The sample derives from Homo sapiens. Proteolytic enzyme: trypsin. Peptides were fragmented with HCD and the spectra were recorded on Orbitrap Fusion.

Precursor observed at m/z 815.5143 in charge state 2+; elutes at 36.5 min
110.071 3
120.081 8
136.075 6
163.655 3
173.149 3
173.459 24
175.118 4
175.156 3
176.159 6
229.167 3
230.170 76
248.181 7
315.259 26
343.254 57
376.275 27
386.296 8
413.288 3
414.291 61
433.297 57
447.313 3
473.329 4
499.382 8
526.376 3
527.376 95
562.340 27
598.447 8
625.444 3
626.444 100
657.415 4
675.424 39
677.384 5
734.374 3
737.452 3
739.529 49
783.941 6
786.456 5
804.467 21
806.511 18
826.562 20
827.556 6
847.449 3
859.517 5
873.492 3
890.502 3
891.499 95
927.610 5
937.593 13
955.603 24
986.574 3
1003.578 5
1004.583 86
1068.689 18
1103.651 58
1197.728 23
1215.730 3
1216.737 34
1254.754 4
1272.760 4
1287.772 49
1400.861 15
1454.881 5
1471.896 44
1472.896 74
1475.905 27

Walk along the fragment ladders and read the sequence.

For precursor m/z 815.5143 and charge 2+: neutral mass 1629.014 Da.

Here is the y series, read from the C-terminus and starting from water plus a proton (19.018):
y1 376.275: +357.257 = K(+229.16)
y2 433.297: +57.022 = G
y3 562.340: +129.043 = E
y4 675.424: +113.084 = L/I
y5 804.467: +129.043 = E
y6 891.499: +87.032 = S
y7 1004.583: +113.084 = L/I
y8 1103.651: +99.068 = V
y9 1216.737: +113.086 = L/I
y10 1287.772: +71.035 = A
End of the y ladder to MH+: 342.25 = L/I with the terminal +229.16

From a start of one proton (1.007), the b ions read from the N-terminal end:
b1 343.254: +342.247 = L/I with the terminal +229.16
b2 414.291: +71.037 = A
b3 527.376: +113.085 = L/I
b4 626.444: +99.068 = V
b5 739.529: +113.085 = L/I
b6 826.562: +87.033 = S
b7 955.603: +129.041 = E
b8 1068.689: +113.086 = L/I
b9 1197.728: +129.039 = E
b10 1254.754: +57.026 = G
From the final b ion to the full peptide (MH+, water subtracted): 357.26 = K(+229.16)

The peptide that matches is [TMT6plex]-LALVISELEGK[TMT6plex], with a calculated mass of 1629.012 Da. The mass differences alone cannot distinguish L from I.

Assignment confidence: confident
Peaks accounted for: 376.28 y1 +K[TMT6plex], 433.30 y2 +G, 562.34 y3 +E, 675.42 y4 +L, 804.47 y5 +E, 891.50 y6 +S, 1004.58 y7 +I, 1103.65 y8 +V, 1216.74 y9 +L, 1287.77 y10 +A, 343.25 b1 +[TMT6plex]-L, 414.29 b2 +A, 527.38 b3 +L, 626.44 b4 +V, 739.53 b5 +I, 826.56 b6 +S, 955.60 b7 +E, 1068.69 b8 +L, 1197.73 b9 +E, 1254.75 b10 +G, 657.42 y4-18, 786.46 y5-18, 873.49 y6-18, 986.57 y7-18, 937.59 b7-18, 315.26 a1, 386.30 a2, 499.38 a3, 598.45 a4, 927.61 a7, 806.51 p-18^2, 230.17 intact tag